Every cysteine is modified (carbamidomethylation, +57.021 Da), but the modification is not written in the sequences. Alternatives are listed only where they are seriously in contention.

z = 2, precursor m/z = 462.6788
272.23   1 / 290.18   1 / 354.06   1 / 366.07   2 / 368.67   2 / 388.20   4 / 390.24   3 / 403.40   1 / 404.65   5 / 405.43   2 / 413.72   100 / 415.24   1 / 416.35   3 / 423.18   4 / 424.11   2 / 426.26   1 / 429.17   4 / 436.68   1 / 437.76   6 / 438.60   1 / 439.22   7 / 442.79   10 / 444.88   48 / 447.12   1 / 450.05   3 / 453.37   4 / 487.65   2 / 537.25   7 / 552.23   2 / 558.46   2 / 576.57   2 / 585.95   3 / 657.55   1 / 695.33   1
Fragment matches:
- 390.24: y3+ +NEK
- 537.25: y4+ +F
- 388.20: b3+ +S(+79.97)GY
- 290.18: b3-H3PO4+
- 413.72: p-H3PO4++
Putative IDs:
- S(+79.97)GYFNEK	high
Mods: phosphorylation on S1
Elemental formula: C38H54N9O16P
Cleavages seen: 2 of 6
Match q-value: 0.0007
Stretches of unproven order: S1-Y3, N5-K7

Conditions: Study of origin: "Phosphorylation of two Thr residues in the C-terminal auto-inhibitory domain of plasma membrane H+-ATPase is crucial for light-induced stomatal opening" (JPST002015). The analysed material came from Arabidopsis thaliana. Sample conditions: material: guard cell protoplasts; extract: phosphopeptides (HAMMOC enrichment). The sample was digested using trypsin. The spectra were recorded on LTQ Orbitrap. Fragment tolerance: 0.5 m/z.